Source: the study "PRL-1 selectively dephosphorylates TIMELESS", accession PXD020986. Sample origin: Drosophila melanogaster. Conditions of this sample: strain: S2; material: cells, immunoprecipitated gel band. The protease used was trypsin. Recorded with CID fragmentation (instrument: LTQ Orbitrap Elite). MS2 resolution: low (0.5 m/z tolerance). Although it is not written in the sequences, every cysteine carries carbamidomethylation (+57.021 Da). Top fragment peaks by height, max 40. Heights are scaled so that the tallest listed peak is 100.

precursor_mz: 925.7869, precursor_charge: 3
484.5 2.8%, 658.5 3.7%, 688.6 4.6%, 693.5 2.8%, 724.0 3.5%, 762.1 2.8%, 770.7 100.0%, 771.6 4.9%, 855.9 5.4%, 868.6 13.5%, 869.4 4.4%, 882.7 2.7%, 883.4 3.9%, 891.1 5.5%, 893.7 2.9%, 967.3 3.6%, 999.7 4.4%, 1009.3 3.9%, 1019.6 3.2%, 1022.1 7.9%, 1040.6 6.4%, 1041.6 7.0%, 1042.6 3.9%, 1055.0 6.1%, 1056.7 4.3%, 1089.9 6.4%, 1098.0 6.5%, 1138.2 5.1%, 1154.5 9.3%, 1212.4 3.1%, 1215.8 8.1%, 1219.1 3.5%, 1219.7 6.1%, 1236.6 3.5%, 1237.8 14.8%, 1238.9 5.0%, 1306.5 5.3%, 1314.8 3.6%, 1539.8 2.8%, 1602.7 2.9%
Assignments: 658.5 b13-H2O++; 770.7 y14++; 868.6 y16++; 1040.6 b10; 1056.7 y9; 1154.5 y10-NH3 or y22++; 1236.6 b12; 1539.8 y14
First choice: SYAFLSNGSLPVPGVDDYAEFQATVK (0.90)
Molecular formula: C127H187N29O41
Error: -1.8 ppm
Intensity explained: 48%
Bond coverage: 3 of 25
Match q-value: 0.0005